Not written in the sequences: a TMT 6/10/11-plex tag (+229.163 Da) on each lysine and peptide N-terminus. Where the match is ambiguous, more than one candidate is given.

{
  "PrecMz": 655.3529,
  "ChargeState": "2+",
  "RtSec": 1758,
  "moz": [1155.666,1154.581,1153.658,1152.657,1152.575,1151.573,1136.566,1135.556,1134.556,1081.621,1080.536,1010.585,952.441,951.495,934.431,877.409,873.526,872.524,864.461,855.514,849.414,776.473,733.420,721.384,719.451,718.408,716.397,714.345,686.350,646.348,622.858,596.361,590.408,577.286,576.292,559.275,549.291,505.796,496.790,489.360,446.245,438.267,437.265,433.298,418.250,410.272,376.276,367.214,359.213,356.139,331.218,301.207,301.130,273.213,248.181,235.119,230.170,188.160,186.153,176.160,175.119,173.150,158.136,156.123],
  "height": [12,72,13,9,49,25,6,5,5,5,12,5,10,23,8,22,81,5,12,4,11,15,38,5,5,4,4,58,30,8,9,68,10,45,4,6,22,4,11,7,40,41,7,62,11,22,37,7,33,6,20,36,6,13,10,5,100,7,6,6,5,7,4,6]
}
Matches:
* ESMHYGK	0.99
Calculated monoisotopic mass: 1308.6902 Da
Error: +0.8 ppm
Bond coverage: 6 of 6
Protein: Presequence protease, mitochondrial (CG3107, Q9V9E3)
Position in protein: 1006-1012
Species: Drosophila melanogaster
Precursor neutral mass: 1308.691 Da
Peak identities: y(1) at 376.276, y(2) at 433.298, y(3) at 596.361, y(4) at 733.420, y(4)++ at 367.214, y(5) at 864.461, y(6) at 951.495, b(1) at 359.213, b(2) at 446.245, b(3) at 577.286, b(4) at 714.345, b(5) at 877.409, b(6) at 934.431, y(4)-NH3 at 716.397, b(3)-H2O at 559.275, a(1) at 331.218, a(2) at 418.250, a(3) at 549.291, a(4) at 686.350, a(5) at 849.414, p-H2O++ at 646.348, internal HY at 301.130, internal SMH at 356.139, tag ion at 230.170
Likely interfering peptide: AHPGETLK, 2+, precursor 655.90. Ions: b(2) at 438.267, y(2) at 489.360, y(3) at 590.408, y(4) at 719.451, b(5) at 721.384, y(5) at 776.473, y(6) at 873.526, y(7) at 1010.585

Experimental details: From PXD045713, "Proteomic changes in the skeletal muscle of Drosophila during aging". The biological source of the sample is Drosophila melanogaster. Experimental condition: run type: fraction series; strain: w1118; material: thorax (skeletal muscle), male; mixed conditions: age 1 week and 8 weeks; fraction: 15. The digest was prepared with trypsin. Instrument: Orbitrap Fusion; fragmentation: HCD.